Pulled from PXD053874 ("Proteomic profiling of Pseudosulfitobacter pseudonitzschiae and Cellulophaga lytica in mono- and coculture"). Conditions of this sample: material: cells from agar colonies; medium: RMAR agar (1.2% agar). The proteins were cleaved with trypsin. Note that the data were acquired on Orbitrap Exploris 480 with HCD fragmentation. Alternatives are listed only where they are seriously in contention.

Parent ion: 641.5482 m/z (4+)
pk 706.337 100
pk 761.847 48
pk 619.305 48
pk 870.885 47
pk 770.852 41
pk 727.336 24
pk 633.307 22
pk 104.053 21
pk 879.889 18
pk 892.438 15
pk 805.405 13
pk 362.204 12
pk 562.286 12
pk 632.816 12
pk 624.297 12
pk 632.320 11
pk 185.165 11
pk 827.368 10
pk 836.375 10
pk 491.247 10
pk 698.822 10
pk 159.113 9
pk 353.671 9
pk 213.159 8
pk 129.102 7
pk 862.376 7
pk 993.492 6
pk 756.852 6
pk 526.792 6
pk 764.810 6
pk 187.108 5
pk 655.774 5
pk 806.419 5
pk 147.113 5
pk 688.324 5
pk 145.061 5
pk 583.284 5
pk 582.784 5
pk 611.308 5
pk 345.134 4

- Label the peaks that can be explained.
  104.053	immonium M
129.102	y1-H2O+
145.061	int. GS
147.113	y1+
159.113	int. SV-CO
185.165	a2+
187.108	int. SV
213.159	b2+
353.671	y7++
362.204	y3+
491.247	y4+
562.286	y5+
582.784	b11++
583.284	b11++ 13C
619.305	y6+
624.297	b12-H2O++
633.307	b12++
688.324	y7-H2O+
698.822	b13++
706.337	y7+
727.336	b14++
761.847	b15-H2O++
770.852	b15++
805.405	y8+
827.368	b16-H2O++
836.375	b16++
870.885	b17-H2O++
879.889	b17++
892.438	y9+
993.492	b9+

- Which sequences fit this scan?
  IVAAHNSYHGNTMGSMSVSGAESQK
P(correct): 99%
Runners-up: nothing close

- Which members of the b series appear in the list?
  b2, b9, b11, b12, b13, b14, b15, b16 and b17.

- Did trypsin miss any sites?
  Zero missed sites.